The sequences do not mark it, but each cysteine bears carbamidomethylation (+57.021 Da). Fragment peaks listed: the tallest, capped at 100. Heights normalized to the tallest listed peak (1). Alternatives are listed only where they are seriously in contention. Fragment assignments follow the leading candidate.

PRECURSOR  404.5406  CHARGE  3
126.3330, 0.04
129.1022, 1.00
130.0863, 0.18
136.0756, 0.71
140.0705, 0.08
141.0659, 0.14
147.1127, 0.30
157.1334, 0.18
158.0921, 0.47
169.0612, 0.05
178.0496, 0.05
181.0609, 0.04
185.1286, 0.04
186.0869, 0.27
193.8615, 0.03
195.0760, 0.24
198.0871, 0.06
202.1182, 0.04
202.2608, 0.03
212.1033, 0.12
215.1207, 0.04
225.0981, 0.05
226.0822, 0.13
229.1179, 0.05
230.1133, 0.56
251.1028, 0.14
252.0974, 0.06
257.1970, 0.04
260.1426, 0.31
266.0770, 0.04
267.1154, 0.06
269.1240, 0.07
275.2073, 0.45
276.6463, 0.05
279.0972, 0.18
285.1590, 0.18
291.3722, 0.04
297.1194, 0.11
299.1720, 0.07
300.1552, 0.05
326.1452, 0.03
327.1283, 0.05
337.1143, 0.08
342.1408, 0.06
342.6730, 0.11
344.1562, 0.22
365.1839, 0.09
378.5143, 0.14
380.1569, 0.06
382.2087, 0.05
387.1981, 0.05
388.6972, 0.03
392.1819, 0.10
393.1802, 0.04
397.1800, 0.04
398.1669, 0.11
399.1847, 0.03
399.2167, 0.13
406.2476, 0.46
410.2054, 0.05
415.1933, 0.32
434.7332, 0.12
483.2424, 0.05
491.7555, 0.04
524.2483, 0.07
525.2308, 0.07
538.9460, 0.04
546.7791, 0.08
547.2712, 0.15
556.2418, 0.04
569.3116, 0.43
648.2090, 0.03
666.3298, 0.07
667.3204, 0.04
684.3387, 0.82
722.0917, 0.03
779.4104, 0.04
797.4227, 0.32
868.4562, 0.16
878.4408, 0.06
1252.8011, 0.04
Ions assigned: 129.10 y1-H2O, 130.09 y1-NH3, 136.08 Imm-Y, 147.11 y1, 157.13 internal AL-CO, 158.09 internal NA-CO, 185.13 internal AL, 186.09 internal NA, 202.12 a2, 212.10 b2-H2O, 229.12 internal LD, 230.11 b2, 251.10 internal DY-CO, 257.20 y2-H2O, 260.14 internal MK, 275.21 y2, 276.65 y4-NH3²⁺, 279.10 internal DY, 285.16 y4²⁺, 299.17 internal NAL, 300.16 internal ALD, 326.15 b3-H2O, 327.13 b3-NH3, 342.67 y5²⁺, 344.16 b3, 387.20 a4, 392.18 internal LDY, 397.18 b4-H2O, 398.17 b4-NH3, 399.22 y6²⁺, 406.25 y3, 415.19 b4, 434.73 y7²⁺, 483.24 y8-NH3²⁺, 491.76 y8²⁺, 524.25 b9-H2O²⁺, 546.78 y9-H2O²⁺, 547.27 y9-NH3²⁺, 569.31 y4, 666.33 y5-H2O, 684.34 y5, 779.41 y6-H2O, 797.42 y6, 868.46 y7
Call: TQNALDYMKK
Probability: 0.99
Monoisotopic mass: 1210.6016 Da
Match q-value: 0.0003
Measured neutral mass: 1210.600 Da
Peptide ends: one end was not made by the enzyme
Stretches of unproven order: T1-Q2

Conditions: Protease used: trypsin. Fragment spectra were generated by HCD and measured on Orbitrap Exploris 480.